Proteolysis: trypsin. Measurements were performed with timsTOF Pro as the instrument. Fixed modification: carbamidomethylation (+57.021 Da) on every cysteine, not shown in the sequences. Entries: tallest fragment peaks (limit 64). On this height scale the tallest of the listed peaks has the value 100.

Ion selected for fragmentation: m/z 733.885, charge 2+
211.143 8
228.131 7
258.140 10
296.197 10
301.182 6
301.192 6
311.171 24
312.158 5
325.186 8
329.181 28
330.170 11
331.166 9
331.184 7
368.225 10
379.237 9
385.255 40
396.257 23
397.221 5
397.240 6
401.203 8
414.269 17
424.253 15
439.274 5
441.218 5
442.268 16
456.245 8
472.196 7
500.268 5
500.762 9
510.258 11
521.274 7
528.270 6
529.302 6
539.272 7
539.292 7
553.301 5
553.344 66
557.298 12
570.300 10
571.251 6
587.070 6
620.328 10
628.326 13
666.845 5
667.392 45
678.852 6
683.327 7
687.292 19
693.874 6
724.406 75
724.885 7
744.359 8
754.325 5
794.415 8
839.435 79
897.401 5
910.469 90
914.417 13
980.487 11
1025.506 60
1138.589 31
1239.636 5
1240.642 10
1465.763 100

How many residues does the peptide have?
15 residues in total.

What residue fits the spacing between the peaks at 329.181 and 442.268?
The gap equals 113.087 and corresponds to leucine or isoleucine (L/I), which has a residue mass of 113.084.

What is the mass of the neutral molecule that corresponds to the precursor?
First m/z − 1.00728, then × 2: 1465.755 Da.

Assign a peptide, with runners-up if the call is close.
#1 AGVTLDAN[Deamidated]GNPAPLR, 0.99

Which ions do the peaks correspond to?
211.14 int. PL, 228.13 b_3, 311.17 b_4-H2O, 329.18 b_4, 368.23 y_3-NH3, 385.26 y_3, 401.20 int. TLDA, 414.27 a_5, 424.25 b_5-H2O, 439.27 y_4-NH3, 442.27 b_5, 539.29 b_6-H2O, 553.34 y_5, 557.30 b_6, 620.33 y_12++, 628.33 b_7, 667.39 y_6, 724.41 y_7, 724.89 parent-H2O++, 839.44 y_8, 897.40 b_10-NH3, 910.47 y_9, 914.42 b_10, 1025.51 y_10, 1138.59 y_11, 1239.64 y_12

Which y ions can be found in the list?
y3, y5, y6, y7, y8, y9, y10, y11 and y12.